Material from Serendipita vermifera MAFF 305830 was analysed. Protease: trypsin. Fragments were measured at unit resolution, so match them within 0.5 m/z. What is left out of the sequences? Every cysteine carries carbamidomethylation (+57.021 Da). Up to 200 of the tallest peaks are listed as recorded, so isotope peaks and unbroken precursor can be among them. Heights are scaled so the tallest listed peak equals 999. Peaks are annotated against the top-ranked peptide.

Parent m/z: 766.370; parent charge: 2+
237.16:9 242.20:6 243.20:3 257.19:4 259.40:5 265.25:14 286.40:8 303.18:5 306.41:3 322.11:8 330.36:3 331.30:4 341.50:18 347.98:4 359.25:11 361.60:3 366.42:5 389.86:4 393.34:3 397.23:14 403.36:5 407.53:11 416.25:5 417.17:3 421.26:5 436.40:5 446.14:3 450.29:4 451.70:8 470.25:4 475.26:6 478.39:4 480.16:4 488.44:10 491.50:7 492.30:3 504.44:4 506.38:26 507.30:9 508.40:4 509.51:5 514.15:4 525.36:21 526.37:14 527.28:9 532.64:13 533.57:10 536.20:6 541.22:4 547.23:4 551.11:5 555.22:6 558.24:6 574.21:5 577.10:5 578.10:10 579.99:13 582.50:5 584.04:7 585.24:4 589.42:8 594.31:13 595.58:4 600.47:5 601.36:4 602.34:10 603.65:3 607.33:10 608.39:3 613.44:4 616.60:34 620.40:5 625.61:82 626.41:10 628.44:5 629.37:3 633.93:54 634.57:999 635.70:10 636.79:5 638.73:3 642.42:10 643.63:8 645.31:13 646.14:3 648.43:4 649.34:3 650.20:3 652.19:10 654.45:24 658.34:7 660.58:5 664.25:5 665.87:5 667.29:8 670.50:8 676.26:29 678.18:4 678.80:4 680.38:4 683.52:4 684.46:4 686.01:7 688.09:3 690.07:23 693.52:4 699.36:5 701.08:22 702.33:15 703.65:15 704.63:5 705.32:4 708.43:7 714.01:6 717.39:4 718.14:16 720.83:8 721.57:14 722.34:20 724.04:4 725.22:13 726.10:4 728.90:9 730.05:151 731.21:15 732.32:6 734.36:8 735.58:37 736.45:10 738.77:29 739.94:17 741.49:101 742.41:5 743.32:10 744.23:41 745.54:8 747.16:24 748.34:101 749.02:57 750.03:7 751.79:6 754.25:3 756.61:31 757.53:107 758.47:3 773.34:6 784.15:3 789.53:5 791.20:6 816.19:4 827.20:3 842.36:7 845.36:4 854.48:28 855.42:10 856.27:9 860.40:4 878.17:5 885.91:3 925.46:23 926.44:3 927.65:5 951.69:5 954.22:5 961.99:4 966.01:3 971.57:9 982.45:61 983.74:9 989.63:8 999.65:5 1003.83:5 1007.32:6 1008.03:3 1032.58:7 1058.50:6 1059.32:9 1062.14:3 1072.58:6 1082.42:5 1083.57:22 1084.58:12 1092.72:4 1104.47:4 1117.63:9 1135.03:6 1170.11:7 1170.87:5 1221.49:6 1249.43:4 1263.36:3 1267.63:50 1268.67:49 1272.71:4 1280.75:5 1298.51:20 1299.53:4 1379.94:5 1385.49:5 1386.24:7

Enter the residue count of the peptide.
Residue count: 14.

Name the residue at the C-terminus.
Lysine, K.

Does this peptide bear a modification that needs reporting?
No modifications to list.

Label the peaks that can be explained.
y4 525.36
y5 654.45
y6 741.49
y7 854.48
y8 925.46
y9 982.45
y10 1083.57
y12 1267.63
y12^2 634.57
y12-H2O^2 625.61
prec-H2O^2 757.53
y6 13C 742.41
y7 13C 855.42
y8 13C 926.44
y10 13C 1084.58
y12 13C 1268.67

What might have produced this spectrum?
YTPSTGALSEQYSK [99%]

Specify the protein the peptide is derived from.
Glucoamylase (M408DRAFT_328496, A0A0C2WVD7), residues 482 to 495.

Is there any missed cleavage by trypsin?
No site was missed.

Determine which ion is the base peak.
Ion: y12^2. m/z: 634.57. Corresponds to the last 12 residues (PSTGALSEQYSK), charge 2+.